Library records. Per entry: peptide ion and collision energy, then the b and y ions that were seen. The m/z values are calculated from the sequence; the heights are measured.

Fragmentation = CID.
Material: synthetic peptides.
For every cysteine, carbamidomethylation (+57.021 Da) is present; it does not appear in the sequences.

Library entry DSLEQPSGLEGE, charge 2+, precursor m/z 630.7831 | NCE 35
203.066 1 b2
205.082 2 y2
316.150 5 b3
334.124 2 y3
445.193 33 b4
447.209 3 y4
504.230 4 y5
573.251 84 b5
591.262 3 y6
670.304 4 b6
688.315 100 y7
757.336 4 b7
814.358 2 b8
816.373 40 y8
927.442 7 b9
945.416 5 y9
1056.484 8 b10
1058.500 1 y10
1113.506 14 b11
1145.532 1 y11

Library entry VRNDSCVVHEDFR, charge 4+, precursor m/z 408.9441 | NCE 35
128.592 1 b2^2
175.119 6 y1
219.111 1 y3^2
235.110 1 y5^3
243.127 10 b4^2
256.177 3 b2
268.133 1 y6^3
283.632 1 y4^2
286.643 36 b5^2
301.156 6 y7^3
322.187 22 y2
352.162 16 y5^2
354.499 14 y8^3
366.658 15 b6^2
370.220 8 b3
383.510 11 y9^3
399.521 16 b10^3
401.696 61 y6^2
416.193 3 b7^2
421.852 1 y10^3
437.214 1 y3
451.230 82 y7^2
485.247 10 b4
511.900 14 y12^3
531.245 100 y8^2
534.256 4 b9^2
566.257 5 y4
572.279 7 b5
574.761 11 y9^2
598.777 1 b10^2
632.275 2 y10^2
656.291 1 b11^2
689.296 1 y11^2
703.316 3 y5
732.309 4 b6
767.347 1 y12^2
802.384 1 y6
831.378 1 b7

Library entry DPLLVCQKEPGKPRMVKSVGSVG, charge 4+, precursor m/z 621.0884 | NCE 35
175.108 1 y2
213.087 4 b2
262.140 1 y3
317.182 1 y7^2
319.161 1 y4
326.171 27 b3
340.527 1 y10^3
372.878 1 y11^3
415.576 1 y12^3
418.230 1 y5
439.255 20 b4
466.934 18 y14^3
477.758 2 b8^2
488.262 2 b13^3
505.262 3 y6
509.949 1 y15^3
510.287 4 y10^2
538.324 10 b5
540.296 7 b14^3
542.279 17 b9^2
552.647 4 y16^3
558.813 4 y11^2
590.805 8 b10^2
595.333 19 y17^3
622.861 1 y12^2
633.357 2 y7
648.677 34 y18^3
651.372 9 y13^2
681.699 62 y19^3
688.708 5 b18^3
698.354 4 b6
699.898 79 y14^2
719.394 63 y20^3
721.731 7 b19^3
731.890 14 b13^2
732.425 14 y8
740.738 5 b20^3
757.089 100 y21^3
764.419 15 y15^2
769.749 17 b21^3
789.440 5 y22^3
802.771 2 b22^3
809.940 3 b14^2
826.413 5 b7
828.467 6 y16^2
863.466 2 y9
875.461 2 b15^2
892.496 4 y17^2
954.508 3 b8
972.511 2 y18^2
1019.567 1 y10
1032.558 1 b18^2
1078.588 1 y20^2
1082.093 1 b19^2
1083.550 3 b9
1110.603 1 b20^2
1116.619 1 y11
1180.603 1 b10
1183.656 1 y22^2
1237.625 1 b11
1244.714 1 y12
1301.736 1 y13
1398.789 1 y14

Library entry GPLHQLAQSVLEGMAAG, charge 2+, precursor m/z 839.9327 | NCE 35
349.154 1 y4
405.224 1 b4
406.175 1 y5
423.235 7 b8^2
516.285 1 b10^2
533.283 3 b5
535.218 9 y6
572.827 5 b11^2
637.349 4 b12^2
646.367 6 b6
648.302 16 y7
665.859 6 b13^2
717.404 21 b7
731.380 22 b14^2
747.371 12 y8
762.896 2 y15^2
766.898 53 b15^2
802.417 100 b16^2
811.422 32 y16^2
845.463 6 b8
932.495 5 b9
962.461 5 y10
1031.563 19 b10
1033.498 4 y11
1144.647 14 b11
1146.582 1 y12
1273.690 18 b12
1274.641 9 y13
1330.711 4 b13
1411.700 1 y14
1461.752 2 b14
1524.784 1 y15

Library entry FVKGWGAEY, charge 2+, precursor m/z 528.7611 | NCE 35
182.081 20 y1
247.144 28 b2
311.124 7 y2
373.703 2 b7^2
375.239 3 b3
382.161 2 y3
432.261 2 b4
438.224 31 b8^2
439.182 14 y4
455.227 1 y8^2
618.340 19 b5
625.262 2 y5
675.361 5 b6
682.283 11 y6
746.398 26 b7
810.378 100 y7
875.441 58 b8
909.446 3 y8

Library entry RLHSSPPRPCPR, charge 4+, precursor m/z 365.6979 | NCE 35
136.422 1 b3^3
165.433 1 b4^3
175.119 35 y1
204.129 15 b3^2
229.124 1 y5^3
247.645 10 b4^2
259.145 8 b7^3
265.131 3 y4^2
270.192 12 b2
272.172 11 y2
291.161 14 b5^2
293.825 13 y7^3
311.179 2 b8^3
339.688 2 b6^2
343.182 6 y5^2
343.530 6 b9^3
351.847 3 y9^3
388.214 1 b7^2
391.708 26 y6^2
396.873 1 b10^3
397.533 12 y10^3
407.251 20 b3
432.202 5 y3
435.228 5 y11^3
440.235 100 y7^2
466.265 1 b8^2
483.751 21 y8^2
494.283 3 b4
527.267 23 y9^2
529.255 5 y4
581.315 2 b5
595.796 1 y10^2
643.333 1 b11^2
678.368 1 b6
775.421 1 b7